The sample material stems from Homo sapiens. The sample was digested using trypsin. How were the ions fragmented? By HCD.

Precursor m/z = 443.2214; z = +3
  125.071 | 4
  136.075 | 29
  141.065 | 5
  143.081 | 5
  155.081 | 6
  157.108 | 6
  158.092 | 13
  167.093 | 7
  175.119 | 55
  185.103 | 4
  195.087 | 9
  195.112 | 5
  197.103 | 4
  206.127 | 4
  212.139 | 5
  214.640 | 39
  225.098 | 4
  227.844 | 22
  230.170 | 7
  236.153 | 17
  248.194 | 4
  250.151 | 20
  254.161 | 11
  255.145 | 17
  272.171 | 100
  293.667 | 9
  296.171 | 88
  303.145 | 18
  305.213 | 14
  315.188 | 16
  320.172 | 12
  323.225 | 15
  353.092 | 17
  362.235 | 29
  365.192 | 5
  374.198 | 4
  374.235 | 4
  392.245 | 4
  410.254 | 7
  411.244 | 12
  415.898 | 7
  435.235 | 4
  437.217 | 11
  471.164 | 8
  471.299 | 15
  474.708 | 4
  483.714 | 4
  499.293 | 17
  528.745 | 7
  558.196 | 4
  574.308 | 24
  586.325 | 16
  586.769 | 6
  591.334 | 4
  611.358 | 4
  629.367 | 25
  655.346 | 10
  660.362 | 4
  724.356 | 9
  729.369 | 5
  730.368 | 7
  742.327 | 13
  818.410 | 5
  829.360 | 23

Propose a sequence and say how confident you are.
- [TMTpro]-GHSC[Trioxidation]YRPR	probable

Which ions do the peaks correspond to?
Y immonium 136.075; y1-18 157.108; y1-17 158.092; y1 175.119; HS-28 internal 197.103; y3-17^2 206.127; y3^2 214.640; HS internal 225.098; b2^2 250.151; y2-18 254.161; y2-17 255.145; y2 272.171; b3^2 293.667; y4^2 296.171; tag ion 305.213; YR internal 320.172; b1 362.235; y3-17 411.244; precursor-18^3 437.217; C[Trioxidation]YR internal 471.164; a2 471.299; y7-18^2 474.708; y7^2 483.714; b2 499.293; b6^2 528.745; SC[Trioxidation]YR internal 558.196; y4-17 574.308; b3 586.325; y4 591.334; y5 742.327; y6 829.360

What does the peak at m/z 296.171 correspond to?
Peak at m/z 296.171, assigned y4^2: the last 4 residues (YRPR), charge 2+.

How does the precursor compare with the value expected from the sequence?
By calculation the m/z is 443.2214, which means an error of 0.0 ppm.

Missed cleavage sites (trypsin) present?
Zero missed sites.

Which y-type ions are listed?
y1, y2, y3, y4, y5, y6 and y7.